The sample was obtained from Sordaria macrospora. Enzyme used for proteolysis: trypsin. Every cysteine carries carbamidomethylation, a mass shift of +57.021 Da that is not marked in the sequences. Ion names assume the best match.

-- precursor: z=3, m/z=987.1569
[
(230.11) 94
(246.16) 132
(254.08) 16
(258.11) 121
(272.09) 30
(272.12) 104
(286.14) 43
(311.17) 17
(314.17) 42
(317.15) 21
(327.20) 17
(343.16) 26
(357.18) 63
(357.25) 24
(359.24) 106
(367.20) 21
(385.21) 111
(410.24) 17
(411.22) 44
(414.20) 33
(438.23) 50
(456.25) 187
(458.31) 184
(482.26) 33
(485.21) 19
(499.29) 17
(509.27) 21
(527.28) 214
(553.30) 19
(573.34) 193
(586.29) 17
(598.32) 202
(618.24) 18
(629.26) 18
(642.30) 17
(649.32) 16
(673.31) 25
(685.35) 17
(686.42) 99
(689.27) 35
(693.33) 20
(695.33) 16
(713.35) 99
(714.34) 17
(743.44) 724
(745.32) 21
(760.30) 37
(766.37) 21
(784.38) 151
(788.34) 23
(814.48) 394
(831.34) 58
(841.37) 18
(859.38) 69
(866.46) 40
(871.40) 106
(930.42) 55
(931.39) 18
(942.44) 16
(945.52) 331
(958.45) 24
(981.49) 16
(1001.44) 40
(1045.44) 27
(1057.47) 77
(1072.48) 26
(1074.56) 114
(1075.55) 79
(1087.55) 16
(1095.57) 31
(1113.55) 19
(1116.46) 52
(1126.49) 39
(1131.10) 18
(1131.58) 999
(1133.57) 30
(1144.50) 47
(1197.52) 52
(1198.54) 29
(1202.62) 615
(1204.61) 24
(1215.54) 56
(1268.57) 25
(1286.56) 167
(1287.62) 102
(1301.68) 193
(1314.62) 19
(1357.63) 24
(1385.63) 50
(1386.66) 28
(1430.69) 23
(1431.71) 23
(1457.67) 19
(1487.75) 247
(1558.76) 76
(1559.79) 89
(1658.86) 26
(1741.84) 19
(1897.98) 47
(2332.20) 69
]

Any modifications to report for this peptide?
Yes, list oxidation on M24.

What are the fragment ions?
{"y2": 246.16, "y3": 359.24, "y4": 458.31, "y5": 573.34, "y6": 686.42, "y7": 743.44, "y8": 814.48, "b3": 272.12, "b4": 385.21, "b5": 456.25, "b6": 527.28, "b7": 598.32, "b8": 713.35, "b9": 784.38, "b10": 871.40, "b12": 1057.47, "b13": 1144.50, "b14": 1215.54, "b15": 1286.56, "b16": 1385.63, "b20": 1741.84, "b4-H2O": 367.20, "b5-H2O": 438.23, "b6-H2O": 509.27, "b8-H2O": 695.33, "b9-H2O": 766.37, "b13-H2O": 1126.49, "b14-H2O": 1197.52, "b15-H2O": 1268.57, "a6": 499.29, "a8": 685.35, "int SAA": 230.11, "int AAD": 258.11, "int GEV": 286.14, "int AEL": 314.17, "int LAAA": 327.20, "int VAGE": 357.18}

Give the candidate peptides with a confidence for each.
1. AAELAAADASGESAAVAGEVAGEM[+15.9949]AGLDVLAR (prob. 90%)